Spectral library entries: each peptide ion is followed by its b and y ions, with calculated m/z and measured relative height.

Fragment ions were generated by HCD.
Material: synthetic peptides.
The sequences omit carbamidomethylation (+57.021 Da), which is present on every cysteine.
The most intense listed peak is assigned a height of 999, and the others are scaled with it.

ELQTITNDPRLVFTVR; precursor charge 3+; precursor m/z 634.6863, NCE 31
175.12 / 30 "y1"
243.13 / 20 "b2"
371.19 / 20 "b3"
472.24 / 10 "b4"
494.31 / 999 "y8++"
522.30 / 10 "y4"
608.84 / 30 "y10++"
659.37 / 250 "y11++"
715.91 / 120 "y12++"
766.43 / 240 "y13++"
830.46 / 90 "y14++"

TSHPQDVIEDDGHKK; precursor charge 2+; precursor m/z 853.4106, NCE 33
147.11 / 86 "y1"
275.21 / 171 "y2"
326.15 / 828 "b3"
469.29 / 342 "y4"
551.26 / 86 "b5"
584.32 / 200 "y5"
666.28 / 86 "b6"
690.84 / 400 "y12++"
699.34 / 114 "y6"
759.37 / 257 "y13++"
780.36 / 342 "b14++"
828.38 / 86 "y7"
941.47 / 171 "y8"
1122.51 / 143 "b10"
1155.56 / 171 "y10"
1283.62 / 143 "y11"
1380.68 / 999 "y12"

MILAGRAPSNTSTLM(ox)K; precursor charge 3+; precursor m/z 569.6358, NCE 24
245.13 / 170 "b2"
358.22 / 30 "b3"
639.83 / 140 "y12++"
675.35 / 290 "y13++"
731.89 / 999 "y14++"
788.43 / 70 "y15++"

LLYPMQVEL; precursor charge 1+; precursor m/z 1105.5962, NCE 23
390.24 / 20 "b3"
487.29 / 20 "b4"
488.27 / 50 "y4"
618.33 / 40 "b5"
716.36 / 999 "y6"
746.39 / 190 "b6"
845.46 / 440 "b7"
879.43 / 350 "y7"
974.50 / 210 "b8"

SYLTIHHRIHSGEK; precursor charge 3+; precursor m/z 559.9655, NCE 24
251.10 / 250 "b2"
482.26 / 125 "y8++"
550.79 / 312 "y9++"
607.33 / 125 "y10++"
657.85 / 624 "y11++"
714.40 / 999 "y12++"
766.39 / 62 "b13++"

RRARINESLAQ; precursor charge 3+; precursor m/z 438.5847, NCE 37
147.08 / 999 "y1"
157.11 / 33 "b2++"
218.11 / 216 "y2"
270.68 / 33 "b4++"
327.22 / 33 "b5++"
384.25 / 166 "b3"
448.76 / 400 "b7++"
465.75 / 17 "y8++"
492.28 / 649 "b8++"
548.82 / 766 "b9++"
584.34 / 283 "b10++"

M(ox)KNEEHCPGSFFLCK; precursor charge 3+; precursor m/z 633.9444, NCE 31
147.11 / 180 "y1"
276.14 / 100 "b2"
307.14 / 440 "y2"
390.18 / 100 "b3"
393.17 / 300 "b6++"
420.23 / 150 "y3"
473.18 / 330 "b7++"
478.24 / 380 "y8++"
519.22 / 50 "b4"
521.71 / 20 "b8++"
550.22 / 20 "b9++"
558.25 / 130 "y9++"
567.30 / 130 "y4"
593.73 / 40 "b10++"
626.78 / 60 "y10++"
648.27 / 110 "b5"
667.27 / 120 "b11++"
691.30 / 20 "y11++"
714.36 / 100 "y5"
740.80 / 100 "b12++"
755.83 / 30 "y12++"
785.32 / 250 "b6"
797.34 / 30 "b13++"
801.40 / 130 "y6"
812.85 / 210 "y13++"
858.42 / 180 "y7"
876.90 / 40 "y14++"
945.36 / 90 "b7"
955.47 / 999 "y8"
1115.50 / 100 "y9"